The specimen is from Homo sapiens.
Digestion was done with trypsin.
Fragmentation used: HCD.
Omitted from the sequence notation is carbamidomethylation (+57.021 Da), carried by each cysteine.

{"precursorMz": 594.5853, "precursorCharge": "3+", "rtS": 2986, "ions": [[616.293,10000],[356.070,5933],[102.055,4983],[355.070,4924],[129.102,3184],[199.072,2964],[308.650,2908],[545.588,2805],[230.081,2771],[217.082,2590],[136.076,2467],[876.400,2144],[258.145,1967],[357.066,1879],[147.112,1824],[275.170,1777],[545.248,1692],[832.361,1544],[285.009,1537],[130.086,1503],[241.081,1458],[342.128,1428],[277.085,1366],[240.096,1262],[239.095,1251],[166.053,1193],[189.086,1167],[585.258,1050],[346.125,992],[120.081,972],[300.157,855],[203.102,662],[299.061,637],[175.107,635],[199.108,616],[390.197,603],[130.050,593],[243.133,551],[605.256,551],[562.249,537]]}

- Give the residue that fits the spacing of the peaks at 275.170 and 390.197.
  A gap of 115.027 fits aspartate (D), residue mass 115.027.

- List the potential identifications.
  TTECISEESEPEDQK
Certainty: secure

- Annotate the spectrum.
  147.112: y1 +K
275.170: y2 +Q
390.197: y3 +D
616.293: y5 +PE
308.650: y5++
832.361: y7 +SE
203.102: b2 +TT
605.256: b5 +ECI
129.102: y1-H2O
130.086: y1-NH3
258.145: y2-NH3
175.107: a2
342.128: internal PED
346.125: internal SEE
102.055: imm(E)

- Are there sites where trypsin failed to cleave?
  Missed cleavages: none.